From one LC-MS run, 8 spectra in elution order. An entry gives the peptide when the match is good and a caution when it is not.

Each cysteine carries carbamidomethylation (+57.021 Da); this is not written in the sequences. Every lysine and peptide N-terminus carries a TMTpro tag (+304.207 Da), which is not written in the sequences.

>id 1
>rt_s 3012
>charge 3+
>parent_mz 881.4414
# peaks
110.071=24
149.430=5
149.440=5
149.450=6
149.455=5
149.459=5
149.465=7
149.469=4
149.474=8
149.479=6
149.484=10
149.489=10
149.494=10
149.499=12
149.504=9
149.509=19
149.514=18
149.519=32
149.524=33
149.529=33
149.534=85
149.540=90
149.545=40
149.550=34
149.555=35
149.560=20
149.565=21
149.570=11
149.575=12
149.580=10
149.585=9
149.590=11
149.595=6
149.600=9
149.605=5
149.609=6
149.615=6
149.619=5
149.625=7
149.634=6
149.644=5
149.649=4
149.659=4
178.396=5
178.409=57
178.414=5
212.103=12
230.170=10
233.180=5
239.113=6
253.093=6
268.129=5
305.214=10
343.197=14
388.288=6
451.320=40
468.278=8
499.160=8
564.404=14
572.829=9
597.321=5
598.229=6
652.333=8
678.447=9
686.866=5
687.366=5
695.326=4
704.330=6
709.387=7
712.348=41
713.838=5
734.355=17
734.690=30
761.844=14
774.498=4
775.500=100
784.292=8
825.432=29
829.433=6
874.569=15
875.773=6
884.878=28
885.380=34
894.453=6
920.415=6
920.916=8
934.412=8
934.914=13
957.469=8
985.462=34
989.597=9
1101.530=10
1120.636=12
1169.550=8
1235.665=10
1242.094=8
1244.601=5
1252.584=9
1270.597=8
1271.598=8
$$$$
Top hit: YEDICPSTHN[+0.9840]MDVPNIK (99%)
PTMs: deamidation on N10; Calculated monoisotopic mass: 2641.3013 Da; Explained intensity: 36%; Precursor neutral mass: 2641.302 Da; Order not fixed by the main ion series: P6-S7
Fragment matches:
775.50 y4
712.35 b3
451.32 y1
985.46 b5
885.38 b12++ iso1
825.43 b4
884.88 b12++
110.07 immonium H
874.57 y5
761.84 b10++
564.40 y2
934.91 b13++ iso1
1120.64 y7
305.21 whole tag
1235.67 y8
678.45 y3
1252.58 b8-H2O
989.60 y6
957.47 y14-NH3++
468.28 b1
1271.60 b8 iso1
1270.60 b8
1169.55 b7
499.16 internal HN[+0.9840]MD
934.41 b13++
704.33 b9++
829.43 y12++
875.77 p-NH3+++
597.32 b2
687.37 y9++ iso1
686.87 y9++
695.33 b9-H2O++

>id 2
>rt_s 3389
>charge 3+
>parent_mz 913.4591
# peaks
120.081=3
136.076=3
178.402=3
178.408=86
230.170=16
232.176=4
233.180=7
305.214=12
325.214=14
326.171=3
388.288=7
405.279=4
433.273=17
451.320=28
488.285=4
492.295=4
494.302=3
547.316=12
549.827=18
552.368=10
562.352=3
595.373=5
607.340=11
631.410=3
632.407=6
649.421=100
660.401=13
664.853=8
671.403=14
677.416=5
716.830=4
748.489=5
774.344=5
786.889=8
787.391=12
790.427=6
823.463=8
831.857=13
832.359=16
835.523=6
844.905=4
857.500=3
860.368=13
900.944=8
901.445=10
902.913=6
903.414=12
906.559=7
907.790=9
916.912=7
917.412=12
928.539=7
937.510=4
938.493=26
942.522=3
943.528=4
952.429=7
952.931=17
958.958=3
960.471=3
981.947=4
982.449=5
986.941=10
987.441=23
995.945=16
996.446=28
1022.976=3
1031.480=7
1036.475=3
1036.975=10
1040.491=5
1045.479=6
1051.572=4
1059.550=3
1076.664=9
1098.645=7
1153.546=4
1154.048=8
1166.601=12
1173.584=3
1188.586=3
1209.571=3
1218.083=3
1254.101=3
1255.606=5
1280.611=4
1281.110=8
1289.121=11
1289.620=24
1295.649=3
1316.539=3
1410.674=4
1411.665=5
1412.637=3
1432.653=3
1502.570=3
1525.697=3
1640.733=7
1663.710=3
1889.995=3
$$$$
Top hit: no confident match
Precursor neutral mass: 2737.355 Da

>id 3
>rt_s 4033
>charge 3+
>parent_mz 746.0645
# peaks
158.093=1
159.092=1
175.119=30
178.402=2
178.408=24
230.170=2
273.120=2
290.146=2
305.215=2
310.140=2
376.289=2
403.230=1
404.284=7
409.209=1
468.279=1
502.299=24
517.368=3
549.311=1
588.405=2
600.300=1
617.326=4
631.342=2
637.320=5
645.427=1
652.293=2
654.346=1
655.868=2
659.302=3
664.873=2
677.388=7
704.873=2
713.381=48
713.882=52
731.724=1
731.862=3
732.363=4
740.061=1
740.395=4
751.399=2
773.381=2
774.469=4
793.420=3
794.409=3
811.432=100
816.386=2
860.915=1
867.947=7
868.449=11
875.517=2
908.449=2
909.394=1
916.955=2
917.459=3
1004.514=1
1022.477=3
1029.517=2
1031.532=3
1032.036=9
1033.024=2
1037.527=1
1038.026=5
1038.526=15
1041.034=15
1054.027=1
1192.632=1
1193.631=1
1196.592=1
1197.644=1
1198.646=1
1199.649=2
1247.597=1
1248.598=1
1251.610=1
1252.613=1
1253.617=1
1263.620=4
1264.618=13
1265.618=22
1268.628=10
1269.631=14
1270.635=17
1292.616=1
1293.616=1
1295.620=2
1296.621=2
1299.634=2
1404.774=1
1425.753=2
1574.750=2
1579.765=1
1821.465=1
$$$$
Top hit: VLAGETLSVNDPPDVLDR and a sodium ion in place of a proton (+21.982 Da), position not fixed by the fragments (90%)
Precursor neutral mass: 2235.172 Da
Fragment matches:
811.43 y7
175.12 y1
502.30 y4
404.28 b1
637.32 internal PPDVLD
740.40 p-NH3+++
774.47 b5
617.33 y5
732.36 y13++ iso1
517.37 b2
794.41 y7-NH3
793.42 y7-H2O
917.46 y17++ iso1
731.86 y13++
588.41 b3
816.39 y15-NH3++
875.52 b6
376.29 a1
310.14 internal PPD
916.96 y17++
908.45 y17-NH3++
290.15 y2
305.22 whole tag
1425.75 b11
273.12 y2-NH3
158.09 y1-NH3
645.43 b4
403.23 y3
740.06 p-H2O+++
600.30 y5-NH3
409.21 internal PPDV

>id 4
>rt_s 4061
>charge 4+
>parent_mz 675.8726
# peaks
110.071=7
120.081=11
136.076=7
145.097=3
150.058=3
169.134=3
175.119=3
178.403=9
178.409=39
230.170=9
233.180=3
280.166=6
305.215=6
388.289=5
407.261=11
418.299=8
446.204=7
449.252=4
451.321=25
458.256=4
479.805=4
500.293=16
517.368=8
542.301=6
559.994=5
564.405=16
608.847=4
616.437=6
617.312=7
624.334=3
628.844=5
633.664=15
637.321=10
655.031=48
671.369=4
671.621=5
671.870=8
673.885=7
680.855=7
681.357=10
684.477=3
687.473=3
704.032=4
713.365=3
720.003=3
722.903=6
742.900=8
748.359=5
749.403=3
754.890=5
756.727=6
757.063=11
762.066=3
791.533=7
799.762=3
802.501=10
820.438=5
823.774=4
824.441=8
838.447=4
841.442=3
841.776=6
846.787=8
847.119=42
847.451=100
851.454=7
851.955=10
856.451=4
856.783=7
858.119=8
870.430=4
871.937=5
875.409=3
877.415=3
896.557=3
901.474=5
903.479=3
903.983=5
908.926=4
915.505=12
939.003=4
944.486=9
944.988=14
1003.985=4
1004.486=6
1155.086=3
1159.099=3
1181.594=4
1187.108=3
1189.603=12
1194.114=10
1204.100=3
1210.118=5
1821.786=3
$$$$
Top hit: LVVADREEVEQEADNILK with a sodium ion in place of a proton (+21.982 Da); the site is not settled (90%)
Precursor neutral mass: 2699.461 Da
Fragment matches:
451.32 y1
500.29 y6++
564.41 y2
633.66 y13+++
802.50 b5
851.96 b12++ iso1
418.30 b1
671.87 p-NH3++++ iso1
517.37 b2
742.90 y10++
851.45 b12++
791.53 y4
1004.49 b15-NH3++ iso1
722.90 b10++
616.44 b3
305.22 whole tag
628.84 y8++
671.62 p-NH3++++
871.94 y12++
1003.99 b15-NH3++
479.81 b6++
671.37 p-H2O++++
608.85 b8++
687.47 b4

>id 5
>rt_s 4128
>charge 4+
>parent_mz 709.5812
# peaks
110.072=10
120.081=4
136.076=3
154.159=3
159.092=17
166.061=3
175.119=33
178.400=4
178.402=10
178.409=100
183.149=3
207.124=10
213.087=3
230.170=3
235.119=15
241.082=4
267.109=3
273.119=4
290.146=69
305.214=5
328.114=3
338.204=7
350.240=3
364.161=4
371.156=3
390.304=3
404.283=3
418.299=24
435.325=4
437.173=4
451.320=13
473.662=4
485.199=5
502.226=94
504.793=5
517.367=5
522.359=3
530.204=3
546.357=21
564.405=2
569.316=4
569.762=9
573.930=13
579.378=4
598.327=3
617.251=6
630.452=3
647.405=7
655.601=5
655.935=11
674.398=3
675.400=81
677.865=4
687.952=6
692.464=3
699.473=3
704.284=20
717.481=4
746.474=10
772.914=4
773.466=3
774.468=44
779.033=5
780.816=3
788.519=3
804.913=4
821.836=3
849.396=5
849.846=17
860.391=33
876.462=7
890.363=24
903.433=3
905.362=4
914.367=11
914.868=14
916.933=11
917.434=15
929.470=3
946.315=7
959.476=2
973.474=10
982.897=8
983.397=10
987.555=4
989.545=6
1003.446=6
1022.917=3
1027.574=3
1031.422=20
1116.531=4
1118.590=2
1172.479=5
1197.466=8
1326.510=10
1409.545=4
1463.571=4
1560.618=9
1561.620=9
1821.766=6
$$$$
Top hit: LQEVPHEGPMCDLLWSDPDDR with a sodium ion in place of a proton (+21.982 Da); the site is not settled (90%)
Precursor neutral mass: 2834.296 Da
Fragment matches:
502.23 y4
675.40 b3
290.15 y2
774.47 b4
860.39 b12++
175.12 y1
418.30 b1
890.36 y7
546.36 b2
1031.42 y17++
704.28 y6
849.85 y14++
159.09 immonium W
917.43 b13++ iso1
235.12 internal PH
914.87 y15++ iso1
914.37 y15++
916.93 b13++
973.47 b14++
983.40 y16++ iso1
110.07 immonium H
746.47 a4
207.12 internal PH-CO
982.90 y16++
647.41 a3
617.25 y5
687.95 y17+++
1003.45 y8
485.20 y4-NH3
504.79 b6++
305.21 whole tag
655.60 y16+++
1116.53 y9
569.32 b7++
273.12 y2-NH3
905.36 y15-H2O++
364.16 internal PHE
437.17 y7-NH3++
1022.92 y17-NH3++
390.30 a1
328.11 internal DPD
213.09 internal DP
267.11 internal HE

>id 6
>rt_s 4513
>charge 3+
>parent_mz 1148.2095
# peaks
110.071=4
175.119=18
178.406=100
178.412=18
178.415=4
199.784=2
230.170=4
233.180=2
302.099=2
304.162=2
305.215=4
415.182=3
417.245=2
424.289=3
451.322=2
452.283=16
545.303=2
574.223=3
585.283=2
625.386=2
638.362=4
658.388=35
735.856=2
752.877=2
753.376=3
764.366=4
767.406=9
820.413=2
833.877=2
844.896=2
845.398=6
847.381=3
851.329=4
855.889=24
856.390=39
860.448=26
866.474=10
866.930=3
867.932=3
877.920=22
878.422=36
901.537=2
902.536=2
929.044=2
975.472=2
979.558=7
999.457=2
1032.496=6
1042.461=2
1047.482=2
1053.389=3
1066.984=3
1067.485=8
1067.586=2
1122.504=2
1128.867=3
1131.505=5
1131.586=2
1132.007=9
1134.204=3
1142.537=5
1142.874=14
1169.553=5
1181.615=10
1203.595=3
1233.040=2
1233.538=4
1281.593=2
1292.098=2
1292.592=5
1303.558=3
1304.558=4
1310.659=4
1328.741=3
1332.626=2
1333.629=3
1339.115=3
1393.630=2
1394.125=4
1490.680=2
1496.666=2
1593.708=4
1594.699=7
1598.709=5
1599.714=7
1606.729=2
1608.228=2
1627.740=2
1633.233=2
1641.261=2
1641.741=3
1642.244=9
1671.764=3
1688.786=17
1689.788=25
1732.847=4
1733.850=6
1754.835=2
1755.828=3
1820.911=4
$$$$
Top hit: none found
Precursor neutral mass: 3441.607 Da

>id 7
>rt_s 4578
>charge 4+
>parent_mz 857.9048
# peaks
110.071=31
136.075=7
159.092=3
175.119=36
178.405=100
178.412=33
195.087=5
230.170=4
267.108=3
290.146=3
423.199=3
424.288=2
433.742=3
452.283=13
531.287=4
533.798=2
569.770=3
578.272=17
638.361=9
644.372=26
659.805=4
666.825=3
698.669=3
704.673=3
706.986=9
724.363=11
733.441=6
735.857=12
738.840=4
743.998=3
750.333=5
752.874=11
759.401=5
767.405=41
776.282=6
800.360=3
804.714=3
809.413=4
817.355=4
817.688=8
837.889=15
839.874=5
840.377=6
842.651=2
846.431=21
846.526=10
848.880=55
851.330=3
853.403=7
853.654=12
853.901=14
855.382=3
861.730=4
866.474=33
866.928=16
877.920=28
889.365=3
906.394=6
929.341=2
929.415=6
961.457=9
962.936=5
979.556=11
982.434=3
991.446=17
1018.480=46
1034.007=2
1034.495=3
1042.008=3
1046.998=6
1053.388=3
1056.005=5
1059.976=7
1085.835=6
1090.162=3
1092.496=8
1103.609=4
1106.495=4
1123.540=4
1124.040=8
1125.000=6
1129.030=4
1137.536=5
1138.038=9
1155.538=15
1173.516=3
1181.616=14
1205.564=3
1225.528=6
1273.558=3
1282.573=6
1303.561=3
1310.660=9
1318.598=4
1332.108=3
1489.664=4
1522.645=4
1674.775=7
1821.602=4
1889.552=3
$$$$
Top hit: FWEVISDEHGIDPTGTYHGDSDLQLDR plus a sodium ion in place of a proton (+21.982 Da), site not determined (90%)
Precursor neutral mass: 3427.590 Da
Fragment matches:
1018.48 y9
767.41 b3
175.12 y1
866.47 b4
110.07 immonium H
877.92 b12++
644.37 y5
846.43 y7
991.45 y18++
578.27 y10++
1155.54 y10
837.89 y15++
853.90 p-NH3++++ iso1
1181.62 b7
452.28 b1
853.65 p-NH3++++
724.36 b9++
752.87 b10++
979.56 b5
1310.66 b8
638.36 b2
1138.04 b17++ iso1
706.99 y19+++
961.46 y8
817.69 y22+++ iso1
853.40 p-H2O++++
136.08 immonium Y
1674.78 y15
1059.98 y19++
906.39 y16++
1225.53 y22++
1047.00 b16-H2O++
1137.54 b17++
195.09 internal HG
1056.01 b16++
962.94 y17++
759.40 y6
531.29 y4
659.81 y11++
809.41 b11++
1318.60 y11
861.73 b20+++
817.36 y22+++
738.84 y13++
159.09 immonium W
1273.56 y23-NH3++
290.15 y2
982.43 y18-H2O++
267.11 internal EH
424.29 a1

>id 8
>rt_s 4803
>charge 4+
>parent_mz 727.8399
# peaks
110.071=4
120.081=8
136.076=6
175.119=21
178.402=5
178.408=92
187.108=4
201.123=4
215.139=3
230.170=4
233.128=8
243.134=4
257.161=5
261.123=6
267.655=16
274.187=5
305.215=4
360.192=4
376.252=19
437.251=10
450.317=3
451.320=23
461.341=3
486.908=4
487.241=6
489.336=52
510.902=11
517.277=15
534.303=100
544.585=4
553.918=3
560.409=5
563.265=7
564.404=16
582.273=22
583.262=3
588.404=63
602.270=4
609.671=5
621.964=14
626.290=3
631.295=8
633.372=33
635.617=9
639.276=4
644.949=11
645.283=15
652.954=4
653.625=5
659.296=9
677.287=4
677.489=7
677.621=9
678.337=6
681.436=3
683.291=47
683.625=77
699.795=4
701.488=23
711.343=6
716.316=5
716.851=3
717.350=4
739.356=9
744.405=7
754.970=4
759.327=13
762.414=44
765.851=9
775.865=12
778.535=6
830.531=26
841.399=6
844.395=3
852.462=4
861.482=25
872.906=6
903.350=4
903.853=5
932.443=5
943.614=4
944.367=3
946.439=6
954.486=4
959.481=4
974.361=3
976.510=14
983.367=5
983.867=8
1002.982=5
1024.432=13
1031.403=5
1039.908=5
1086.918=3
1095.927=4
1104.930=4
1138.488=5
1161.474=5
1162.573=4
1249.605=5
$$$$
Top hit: ALVLELCCNDESGEDVEVPYVR and a calcium ion in place of two protons (+37.947 Da), position not fixed by the fragments (90%)
Precursor neutral mass: 2907.330 Da
Fragment matches:
534.30 y4
588.40 b3
489.34 b2
762.41 y6
633.37 y5
830.53 b5
861.48 y7
701.49 b4
175.12 y1
376.25 b1
267.66 y4++
517.28 y4-NH3
976.51 y8
437.25 y3
983.87 y16++ iso1
233.13 internal PY-CO
744.41 y6-H2O
261.12 internal PY
136.08 immonium Y
1039.91 y17++
274.19 y2
903.85 y15++ iso1
257.16 y2-NH3
1249.61 y11
560.41 a3
983.37 y16++
1031.40 y17-NH3++
1162.57 y10
1095.93 y18-NH3++
943.61 b6
305.22 whole tag
360.19 internal VPY
243.13 internal LE
903.35 y15++
959.48 y8-NH3
974.36 y16-H2O++
215.14 internal LE-CO
461.34 a2

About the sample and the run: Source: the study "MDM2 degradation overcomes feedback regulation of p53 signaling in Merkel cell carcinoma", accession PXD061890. This one is from Homo sapiens. Peptides were produced with trypsin as the protease. Mass spectrometer Orbitrap Fusion Lumos, fragmentation HCD.